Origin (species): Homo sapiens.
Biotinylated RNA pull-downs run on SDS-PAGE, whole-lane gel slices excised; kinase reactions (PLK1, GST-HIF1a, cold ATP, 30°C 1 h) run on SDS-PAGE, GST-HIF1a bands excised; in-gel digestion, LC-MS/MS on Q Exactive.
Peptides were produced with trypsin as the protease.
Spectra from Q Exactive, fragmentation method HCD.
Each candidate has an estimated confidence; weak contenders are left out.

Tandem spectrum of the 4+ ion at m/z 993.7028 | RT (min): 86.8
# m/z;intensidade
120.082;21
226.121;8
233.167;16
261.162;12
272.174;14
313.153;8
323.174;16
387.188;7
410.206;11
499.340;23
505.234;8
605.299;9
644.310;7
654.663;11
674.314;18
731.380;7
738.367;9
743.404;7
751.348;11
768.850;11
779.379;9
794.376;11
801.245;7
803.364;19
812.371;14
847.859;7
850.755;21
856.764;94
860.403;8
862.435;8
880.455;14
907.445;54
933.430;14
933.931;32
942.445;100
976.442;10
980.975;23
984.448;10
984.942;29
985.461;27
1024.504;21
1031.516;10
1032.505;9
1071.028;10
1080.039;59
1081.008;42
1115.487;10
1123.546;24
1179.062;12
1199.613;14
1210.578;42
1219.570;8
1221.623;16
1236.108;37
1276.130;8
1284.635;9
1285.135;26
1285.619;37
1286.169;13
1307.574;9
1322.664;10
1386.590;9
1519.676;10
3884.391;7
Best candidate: IFDEVM[+15.9949]GC[+57.0215]FSDSPPQSPTFPEAGHTSLYDEDKVPR
Assignment confidence: good, 90%
Not ruled out: n/a
PTMs: oxidation on M6 and carbamidomethylation on C8; Explained intensity: 45%; Protein's organism: Homo sapiens; Residues whose order the peaks leave open: I1-F2, D3-E4, V5-M6, G7-F9, S10-S12, P14-Q15, P20-H24, S26-D29, E30-D31, K32-V33, P34-R35
Peak identities: 120.082 -> imm. F, 226.121 -> int PQ, 233.167 -> a2, 261.162 -> b2, 272.174 -> y2, 313.153 -> int PQS, 323.174 -> int PPQ, 410.206 -> int SPPQ, 499.340 -> y4, 505.234 -> b4, 605.299 -> y16+++, 743.404 -> y6, 751.348 -> b6, 856.764 -> y23+++, 907.445 -> y16++, 980.975 -> y17++, 1031.516 -> y18++, 1071.028 -> y19-H2O++, 1080.039 -> y19++, 1115.487 -> b9, 1123.546 -> y20++, 1179.062 -> y21-NH3++, 1221.623 -> y10, 1236.108 -> y22++, 1276.130 -> y23-NH3++, 1284.635 -> y23++, 1322.664 -> y11